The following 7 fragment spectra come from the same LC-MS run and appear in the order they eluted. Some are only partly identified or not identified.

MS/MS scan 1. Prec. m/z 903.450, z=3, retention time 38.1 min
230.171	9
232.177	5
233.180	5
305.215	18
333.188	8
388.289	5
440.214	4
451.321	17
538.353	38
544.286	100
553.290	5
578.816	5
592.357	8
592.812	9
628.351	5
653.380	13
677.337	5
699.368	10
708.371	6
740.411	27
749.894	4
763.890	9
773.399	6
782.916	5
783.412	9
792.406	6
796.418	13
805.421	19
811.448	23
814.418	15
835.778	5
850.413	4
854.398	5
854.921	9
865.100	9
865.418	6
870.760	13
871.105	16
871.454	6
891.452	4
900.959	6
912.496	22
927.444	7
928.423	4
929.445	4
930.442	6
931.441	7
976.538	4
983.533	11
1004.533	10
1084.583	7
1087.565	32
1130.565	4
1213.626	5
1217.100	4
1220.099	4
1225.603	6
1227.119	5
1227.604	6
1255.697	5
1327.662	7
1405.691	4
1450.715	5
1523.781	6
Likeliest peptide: (tmtpro)-MRPNSNT(ph)PVNETATASDSK(tmtpro) (prob. 98%)
Peak assignments: 451.321 -> y1+ | 538.353 -> y2+ | 653.380 -> y3+ | 740.411 -> y4+ | 811.448 -> y5+ | 912.496 -> y6+ | 983.533 -> y7+ | 1084.583 -> y8+ | 1213.626 -> y9+ | 1327.662 -> y10+ | 1523.781 -> y12+ | 592.357 -> b2+ | 1004.533 -> b6+ | 1087.565 -> b7-H3PO4+ | 544.286 -> b7-H3PO4++ | 592.812 -> b8-H3PO4++ | 699.368 -> b10-H3PO4++ | 763.890 -> b11-H3PO4++ | 814.418 -> b12-H3PO4++ | 854.398 -> b12-H2O++ | 976.538 -> a6+ | 440.214 -> int PVNE | 305.215 -> tag ion

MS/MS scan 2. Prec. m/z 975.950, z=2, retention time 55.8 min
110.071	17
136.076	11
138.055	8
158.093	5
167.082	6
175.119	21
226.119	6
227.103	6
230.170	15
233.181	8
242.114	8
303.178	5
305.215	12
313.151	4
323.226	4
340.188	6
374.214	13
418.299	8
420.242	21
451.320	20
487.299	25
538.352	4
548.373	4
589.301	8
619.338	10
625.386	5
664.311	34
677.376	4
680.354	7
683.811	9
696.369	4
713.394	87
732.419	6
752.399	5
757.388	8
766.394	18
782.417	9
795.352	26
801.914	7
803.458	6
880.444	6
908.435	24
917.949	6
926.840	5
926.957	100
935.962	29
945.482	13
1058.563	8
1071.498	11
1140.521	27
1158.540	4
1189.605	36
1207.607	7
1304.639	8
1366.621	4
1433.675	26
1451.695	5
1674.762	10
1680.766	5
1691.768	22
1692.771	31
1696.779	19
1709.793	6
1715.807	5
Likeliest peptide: (tmtpro)-DEDMLYS(ph)PELAQR (prob. 99%)
Peak assignments: 175.119 -> y1+ | 303.178 -> y2+ | 374.214 -> y3+ | 487.299 -> y4+ | 713.394 -> y6+ | 420.242 -> b1+ | 664.311 -> b3+ | 795.352 -> b4+ | 908.435 -> b5+ | 1071.498 -> b6+ | 158.093 -> y1-NH3+ | 696.369 -> y6-NH3+ | 782.417 -> y7-H3PO4+ | 945.482 -> y8-H3PO4+ | 1058.563 -> y9-H3PO4+ | 1189.605 -> y10-H3PO4+ | 1304.639 -> y11-H3PO4+ | 1433.675 -> y12-H3PO4+ | 1140.521 -> b7-H3PO4+ | 1366.621 -> b9-H3PO4+ | 880.444 -> a5+ | 926.957 -> p-H3PO4++ | 227.103 -> int PE | 340.188 -> int PEL | 136.076 -> imm Y | 305.215 -> tag ion

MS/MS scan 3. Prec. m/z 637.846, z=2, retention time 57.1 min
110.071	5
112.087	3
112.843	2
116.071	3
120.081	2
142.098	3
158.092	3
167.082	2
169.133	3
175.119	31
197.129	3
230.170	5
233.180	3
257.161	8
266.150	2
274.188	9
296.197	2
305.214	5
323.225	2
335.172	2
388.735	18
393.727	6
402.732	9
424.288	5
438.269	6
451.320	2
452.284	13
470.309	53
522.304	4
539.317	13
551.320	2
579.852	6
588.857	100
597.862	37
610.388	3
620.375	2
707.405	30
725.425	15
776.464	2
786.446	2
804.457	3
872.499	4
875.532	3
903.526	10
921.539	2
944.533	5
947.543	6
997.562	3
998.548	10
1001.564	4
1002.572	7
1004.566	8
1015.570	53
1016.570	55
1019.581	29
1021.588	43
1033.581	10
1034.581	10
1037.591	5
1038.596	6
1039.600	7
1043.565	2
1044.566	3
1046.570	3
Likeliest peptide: (tmtpro)-FSVS(ph)PVVR (prob. 99%)
Peak assignments: 175.119 -> y1+ | 274.188 -> y2+ | 470.309 -> y4+ | 452.284 -> b1+ | 539.317 -> b2+ | 158.092 -> y1-NH3+ | 257.161 -> y2-NH3+ | 725.425 -> y7-H3PO4+ | 620.375 -> b3-H2O+ | 707.405 -> b4-H3PO4+ | 804.457 -> b5-H3PO4+ | 903.526 -> b6-H3PO4+ | 424.288 -> a1+ | 610.388 -> a3+ | 588.857 -> p-H3PO4++ | 169.133 -> int PV-CO | 197.129 -> int PV | 296.197 -> int PVV | 112.087 -> imm R-NH3 | 120.081 -> imm F | 305.214 -> tag ion

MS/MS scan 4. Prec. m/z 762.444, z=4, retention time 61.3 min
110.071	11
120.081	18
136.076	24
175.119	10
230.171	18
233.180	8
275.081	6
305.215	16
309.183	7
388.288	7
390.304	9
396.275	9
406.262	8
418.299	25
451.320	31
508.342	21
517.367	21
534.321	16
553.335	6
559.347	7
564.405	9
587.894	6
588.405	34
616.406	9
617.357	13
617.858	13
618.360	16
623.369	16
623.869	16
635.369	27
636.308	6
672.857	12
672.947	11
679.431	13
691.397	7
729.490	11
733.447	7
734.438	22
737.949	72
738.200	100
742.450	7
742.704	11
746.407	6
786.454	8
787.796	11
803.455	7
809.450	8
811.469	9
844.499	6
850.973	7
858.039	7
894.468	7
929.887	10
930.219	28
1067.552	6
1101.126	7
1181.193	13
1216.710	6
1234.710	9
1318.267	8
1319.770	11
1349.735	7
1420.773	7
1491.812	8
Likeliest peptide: (tmtpro)-IVAPGK(tmtpro)GILAADES(ph)TGSIAK(tmtpro)R (prob. 40%); alternatively (tmtpro)-IVAPGK(tmtpro)GILAADESTGS(ph)IAK(tmtpro)R (prob. 35%); alternatively (tmtpro)-IVAPGK(tmtpro)GILAADEST(ph)GSIAK(tmtpro)R (prob. 25%)
Peak assignments (top candidate): 175.119 -> y1+ | 396.275 -> y4++ | 418.299 -> b1+ | 517.367 -> b2+ | 588.405 -> b3+ | 587.894 -> b6++ | 616.406 -> b7++ | 672.947 -> b8++ | 729.490 -> b9++ | 858.039 -> b12++ | 553.335 -> y8-H3PO4++ | 1234.710 -> y9-H3PO4+ | 617.858 -> y9-H3PO4++ | 1349.735 -> y10-H3PO4+ | 1420.773 -> y11-H3PO4+ | 1491.812 -> y12-H3PO4+ | 746.407 -> y12-H3PO4++ | 1181.193 -> y18-H3PO4++ | 1216.710 -> y19-H3PO4++ | 390.304 -> a1+ | 737.949 -> p-H3PO4++++ | 305.215 -> tag ion | 618.360 -> y9-H3PO4++ iso1 | 738.200 -> p-H3PO4++++ iso1
Probably co-isolated: (tmtpro)-TQTVC(cam)NFTDGALVQHQEWDGK(tmtpro), 4+, precursor 761.39. Ions: 451.320 -> y1+ | 508.342 -> y2+ | 534.321 -> b2+ | 623.369 -> y3+ | 635.369 -> b3+ | 734.438 -> b4+ | 809.450 -> y4+ | 894.468 -> b5+

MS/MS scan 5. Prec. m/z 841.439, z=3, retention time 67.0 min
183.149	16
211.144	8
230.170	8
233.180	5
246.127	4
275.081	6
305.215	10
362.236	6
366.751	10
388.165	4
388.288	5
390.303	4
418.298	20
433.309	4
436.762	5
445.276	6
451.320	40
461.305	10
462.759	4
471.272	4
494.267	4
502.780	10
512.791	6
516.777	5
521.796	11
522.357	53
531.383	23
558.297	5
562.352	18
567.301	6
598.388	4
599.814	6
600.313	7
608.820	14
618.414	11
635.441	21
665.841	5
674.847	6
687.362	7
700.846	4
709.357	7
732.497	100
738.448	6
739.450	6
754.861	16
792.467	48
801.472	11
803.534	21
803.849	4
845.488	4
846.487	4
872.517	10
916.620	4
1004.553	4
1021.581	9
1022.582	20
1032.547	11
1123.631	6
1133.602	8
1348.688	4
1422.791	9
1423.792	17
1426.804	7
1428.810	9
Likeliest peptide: (tmtpro)-IISNAS(ph)C(cam)TTNC(cam)LAPLAK(tmtpro) (prob. 95%)
Peak assignments: 451.320 -> y1+ | 522.357 -> y2+ | 635.441 -> y3+ | 732.497 -> y4+ | 366.751 -> y4++ | 803.534 -> y5+ | 916.620 -> y6+ | 418.298 -> b1+ | 531.383 -> b2+ | 618.414 -> b3+ | 433.309 -> y1-H2O+ | 872.517 -> b6-H3PO4+ | 1032.547 -> b7-H3PO4+ | 1133.602 -> b8-H3PO4+ | 1348.688 -> b10-H3PO4+ | 390.303 -> a1+ | 183.149 -> int PL-CO | 211.144 -> int PL | 275.081 -> int NC(cam) | 388.165 -> int NC(cam)L | 305.215 -> tag ion

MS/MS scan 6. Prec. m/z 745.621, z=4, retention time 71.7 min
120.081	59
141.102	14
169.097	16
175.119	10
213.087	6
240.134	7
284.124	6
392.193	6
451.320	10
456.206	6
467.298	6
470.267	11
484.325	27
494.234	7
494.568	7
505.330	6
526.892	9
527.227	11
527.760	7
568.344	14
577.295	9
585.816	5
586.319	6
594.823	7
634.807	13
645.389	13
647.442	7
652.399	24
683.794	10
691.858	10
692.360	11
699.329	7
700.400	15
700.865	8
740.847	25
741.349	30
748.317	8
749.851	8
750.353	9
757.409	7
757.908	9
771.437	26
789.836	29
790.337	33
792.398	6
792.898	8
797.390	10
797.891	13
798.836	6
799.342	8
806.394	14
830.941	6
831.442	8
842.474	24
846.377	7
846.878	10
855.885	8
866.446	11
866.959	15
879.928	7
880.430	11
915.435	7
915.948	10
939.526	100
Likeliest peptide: (tmtpro)-RRGS(ph)S(ph)GSVDETLFALPAASEPVIR (prob. 35%); alternatively (tmtpro)-RRGSS(ph)GS(ph)VDETLFALPAASEPVIR (prob. 35%); alternatively (tmtpro)-RRGS(ph)SGS(ph)VDETLFALPAASEPVIR (prob. 25%)
Peak assignments (top candidate): 175.119 -> y1+ | 484.325 -> y4+ | 700.400 -> y6+ | 771.437 -> y7+ | 842.474 -> y8+ | 939.526 -> y9+ | 470.267 -> y9++ | 683.794 -> b9++ | 748.317 -> b10++ | 798.836 -> b11++ | 467.298 -> y4-NH3+ | 527.760 -> b7-H3PO4++ | 577.295 -> b8-H3PO4++ | 634.807 -> b9-H3PO4++ | 699.329 -> b10-H3PO4++ | 749.851 -> b11-H3PO4++ | 789.836 -> b11-H2O++ | 806.394 -> b12-H3PO4++ | 846.377 -> b12-H2O++ | 879.928 -> b13-H3PO4++ | 141.102 -> int PA-CO | 169.097 -> int PA | 240.134 -> int PAA | 456.206 -> int PAASE | 120.081 -> imm F | 750.353 -> b11-H3PO4++ iso1 | 790.337 -> b11-H2O++ iso1 | 799.342 -> b11++ iso1 | 846.878 -> b12-H2O++ iso1 | 880.430 -> b13-H3PO4++ iso1

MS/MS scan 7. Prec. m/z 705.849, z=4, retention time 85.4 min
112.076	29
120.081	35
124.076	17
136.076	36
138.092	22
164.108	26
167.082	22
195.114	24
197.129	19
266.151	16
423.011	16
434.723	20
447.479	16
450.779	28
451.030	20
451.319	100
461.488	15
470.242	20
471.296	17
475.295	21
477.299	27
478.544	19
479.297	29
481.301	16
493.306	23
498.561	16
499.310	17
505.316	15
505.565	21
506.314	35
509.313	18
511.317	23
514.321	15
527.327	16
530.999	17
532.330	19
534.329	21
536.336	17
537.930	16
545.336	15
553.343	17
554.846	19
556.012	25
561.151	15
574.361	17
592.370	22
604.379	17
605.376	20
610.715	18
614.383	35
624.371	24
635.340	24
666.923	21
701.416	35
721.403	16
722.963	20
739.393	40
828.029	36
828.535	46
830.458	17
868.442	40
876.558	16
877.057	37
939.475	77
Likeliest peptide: (tmtpro)-TAFDEAIAELDTLS(ph)EESYK(tmtpro) (prob. 70%); alternatively (tmtpro)-TAFDEAIAELDT(ph)LSEESYK(tmtpro) (prob. 30%)
Peak assignments (top candidate): 451.319 -> y1+ | 614.383 -> y2+ | 701.416 -> y3+ | 830.458 -> y4+ | 477.299 -> b2+ | 624.371 -> b3+ | 739.393 -> b4+ | 868.442 -> b5+ | 939.475 -> b6+ | 120.081 -> imm F | 136.076 -> imm Y

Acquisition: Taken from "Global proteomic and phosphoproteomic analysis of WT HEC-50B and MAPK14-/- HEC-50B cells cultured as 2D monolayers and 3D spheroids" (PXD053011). organism=Homo sapiens. The study asks how 3D spheroid culture, which mimics malignant peritoneal effusion, changes the proteome and phosphoproteome of high grade endometrial carcinoma cells, and whether the kinase MAPK14 (p38a) is needed for these changes. Wild type and MAPK14 knockout HEC-50B cells were grown as 2D monolayers or 3D spheroids for 12 days in biological triplicate, then TMTpro 16plex labelled and pooled. These runs are the phosphopeptide-enriched fractions of the pooled plex. Sample details: strain: HEC-50B; material: cells; time: 12 days culture; extract: phosphopeptides (Fe-NTA enrichment); mixed conditions: wild type and MAPK14 knockout, 2D monolayer and 3D spheroid; fraction: 3. The proteins underwent trypsin digestion. Setup: Orbitrap Exploris 480, HCD.